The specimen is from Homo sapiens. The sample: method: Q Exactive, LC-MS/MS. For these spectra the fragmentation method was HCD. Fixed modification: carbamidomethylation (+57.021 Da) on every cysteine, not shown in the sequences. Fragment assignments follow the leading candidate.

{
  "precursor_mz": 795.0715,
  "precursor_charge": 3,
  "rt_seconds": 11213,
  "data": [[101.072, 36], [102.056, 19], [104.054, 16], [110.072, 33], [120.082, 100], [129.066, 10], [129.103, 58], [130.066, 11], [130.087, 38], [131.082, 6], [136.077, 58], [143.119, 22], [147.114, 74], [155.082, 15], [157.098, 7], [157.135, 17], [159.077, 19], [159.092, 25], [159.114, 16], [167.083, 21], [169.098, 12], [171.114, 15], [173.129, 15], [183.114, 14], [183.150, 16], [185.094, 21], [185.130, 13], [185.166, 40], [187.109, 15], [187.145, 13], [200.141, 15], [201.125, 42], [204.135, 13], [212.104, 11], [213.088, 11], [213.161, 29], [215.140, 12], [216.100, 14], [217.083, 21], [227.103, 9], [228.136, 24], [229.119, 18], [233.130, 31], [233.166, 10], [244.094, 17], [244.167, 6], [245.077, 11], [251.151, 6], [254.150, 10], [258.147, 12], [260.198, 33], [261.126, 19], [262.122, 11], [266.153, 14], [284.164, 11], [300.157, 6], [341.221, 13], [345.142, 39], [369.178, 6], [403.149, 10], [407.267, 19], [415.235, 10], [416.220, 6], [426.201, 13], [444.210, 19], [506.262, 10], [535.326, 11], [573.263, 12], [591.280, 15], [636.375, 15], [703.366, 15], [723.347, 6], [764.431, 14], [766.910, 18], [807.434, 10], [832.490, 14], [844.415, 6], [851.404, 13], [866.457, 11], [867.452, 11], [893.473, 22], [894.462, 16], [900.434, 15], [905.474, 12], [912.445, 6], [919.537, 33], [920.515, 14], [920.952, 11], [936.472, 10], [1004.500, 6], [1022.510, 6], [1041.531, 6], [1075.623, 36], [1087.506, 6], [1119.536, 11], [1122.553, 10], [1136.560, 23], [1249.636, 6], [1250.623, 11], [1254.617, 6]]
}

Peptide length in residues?
Its length is 20 residues.

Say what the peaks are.
101.072: imm(Q), 102.056: imm(E), 120.082: imm(F), 129.103: y1-H2O+, 130.087: y1-NH3+, 136.077: imm(Y), 147.114: y1+, 204.135: y3++, 217.083: b2+, 260.198: y2+, 266.153: PSV-H2O internal, 284.164: PSV internal, 345.142: b3+, 407.267: y3+, 426.201: b4-H2O+, 444.210: b4+, 535.326: y4+, 573.263: b5-H2O+, 591.280: b5+, 636.375: y5+, 764.431: y6+, 766.910: y13++, 851.404: b7+, 893.473: y7+, 1004.500: y8-H2O+, 1022.510: y8+, 1119.536: y9-NH3+, 1136.560: y9+, 1249.636: y10+

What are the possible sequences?
TDQVFPYPSVLNEEQTQFLK
How sure: 0.99

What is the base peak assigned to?
It is imm(F) at m/z 120.082: the immonium ion of phenylalanine.

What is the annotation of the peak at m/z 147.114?
mz=147.114; ion=y1+; description=the last residue (K), charge 1+